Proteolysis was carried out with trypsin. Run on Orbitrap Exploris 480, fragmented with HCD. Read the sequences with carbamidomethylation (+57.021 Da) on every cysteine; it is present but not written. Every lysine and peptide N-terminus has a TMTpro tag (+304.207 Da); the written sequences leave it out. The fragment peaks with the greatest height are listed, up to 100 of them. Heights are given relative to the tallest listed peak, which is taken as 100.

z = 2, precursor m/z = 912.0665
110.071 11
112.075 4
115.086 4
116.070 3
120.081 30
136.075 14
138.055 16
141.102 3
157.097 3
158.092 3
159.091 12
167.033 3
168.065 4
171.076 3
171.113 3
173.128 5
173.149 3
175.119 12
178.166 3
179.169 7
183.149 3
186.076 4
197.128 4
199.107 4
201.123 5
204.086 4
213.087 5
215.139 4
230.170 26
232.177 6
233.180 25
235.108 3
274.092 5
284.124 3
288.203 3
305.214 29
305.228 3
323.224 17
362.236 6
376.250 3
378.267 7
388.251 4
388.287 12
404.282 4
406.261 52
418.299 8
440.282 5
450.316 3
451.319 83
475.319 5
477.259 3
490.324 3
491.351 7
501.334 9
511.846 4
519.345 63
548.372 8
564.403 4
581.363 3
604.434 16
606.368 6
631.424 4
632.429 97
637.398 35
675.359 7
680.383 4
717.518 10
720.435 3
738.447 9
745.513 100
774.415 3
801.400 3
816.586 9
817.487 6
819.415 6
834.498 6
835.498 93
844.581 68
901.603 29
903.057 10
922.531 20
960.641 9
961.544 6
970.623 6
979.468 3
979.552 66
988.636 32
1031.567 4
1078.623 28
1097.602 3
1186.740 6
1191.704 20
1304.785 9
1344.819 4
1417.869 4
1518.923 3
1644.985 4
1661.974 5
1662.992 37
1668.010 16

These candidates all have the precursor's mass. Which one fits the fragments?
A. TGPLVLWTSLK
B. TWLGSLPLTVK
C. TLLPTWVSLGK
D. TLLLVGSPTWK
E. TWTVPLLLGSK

It's D: TLLLVGSPTWK.

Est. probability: 99%
Annotated peaks: 157.10 = internal VG, 159.09 = immonium W, 171.11 = internal PT-CO, 199.11 = internal PT, 305.21 = whole tag, 378.27 = a(1)+, 406.26 = b(1)+, 451.32 = y(1)+, 491.35 = a(2)+, 501.33 = b(2)-H2O+, 519.35 = b(2)+, 604.43 = a(3)+, 632.43 = b(3)+, 637.40 = y(2)+, 717.52 = a(4)+, 720.44 = y(3)-H2O+, 738.45 = y(3)+, 745.51 = b(4)+, 816.59 = a(5)+, 817.49 = y(4)-H2O+, 835.50 = y(4)+, 844.58 = b(5)+, 901.60 = b(6)+, 903.06 = precursor-H2O++, 922.53 = y(5)+, 960.64 = a(7)+, 961.54 = y(6)-H2O+, 970.62 = b(7)-H2O+, 979.55 = y(6)+, 988.64 = b(7)+, 1078.62 = y(7)+, 1186.74 = b(9)+, 1191.70 = y(8)+, 1304.79 = y(9)+, 1417.87 = y(10)+